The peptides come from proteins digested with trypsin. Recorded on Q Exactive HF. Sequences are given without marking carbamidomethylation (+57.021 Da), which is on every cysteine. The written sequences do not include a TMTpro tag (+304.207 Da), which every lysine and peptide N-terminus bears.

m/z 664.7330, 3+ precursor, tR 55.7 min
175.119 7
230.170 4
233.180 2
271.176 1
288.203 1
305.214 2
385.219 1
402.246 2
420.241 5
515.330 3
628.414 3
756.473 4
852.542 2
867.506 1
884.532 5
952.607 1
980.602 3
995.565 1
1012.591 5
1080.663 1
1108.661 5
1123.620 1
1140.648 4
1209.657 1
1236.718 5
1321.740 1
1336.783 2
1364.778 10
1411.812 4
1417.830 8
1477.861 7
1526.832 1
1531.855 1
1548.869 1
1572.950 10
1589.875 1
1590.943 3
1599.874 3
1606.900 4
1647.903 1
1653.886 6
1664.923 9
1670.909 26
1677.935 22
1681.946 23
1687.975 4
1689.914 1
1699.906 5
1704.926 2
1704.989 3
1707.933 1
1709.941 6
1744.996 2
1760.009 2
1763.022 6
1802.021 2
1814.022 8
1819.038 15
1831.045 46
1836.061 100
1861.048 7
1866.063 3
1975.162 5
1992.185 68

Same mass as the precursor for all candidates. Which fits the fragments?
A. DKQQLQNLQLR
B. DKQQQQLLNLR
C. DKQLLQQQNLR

B
Matched b and y ion counts: 11 for A, 19 for B and 11 for C.

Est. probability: 99%
Annotation: 175.119 [y1] | 271.176 [y2-NH3] | 288.203 [y2] | 305.214 [intact tag] | 385.219 [y3-NH3] | 402.246 [y3] | 420.241 [b1] | 515.330 [y4] | 628.414 [y5] | 756.473 [y6] | 852.542 [b2] | 867.506 [y7-NH3] | 884.532 [y7] | 952.607 [a3] | 980.602 [b3] | 995.565 [y8-NH3] | 1012.591 [y8] | 1080.663 [a4] | 1108.661 [b4] | 1123.620 [y9-NH3] | 1140.648 [y9] | 1236.718 [b5] | 1336.783 [a6] | 1364.778 [b6] | 1477.861 [b7] | 1572.950 [y10] | 1590.943 [b8] | 1687.975 [b9-NH3] | 1704.989 [b9] | 1992.185 [parent]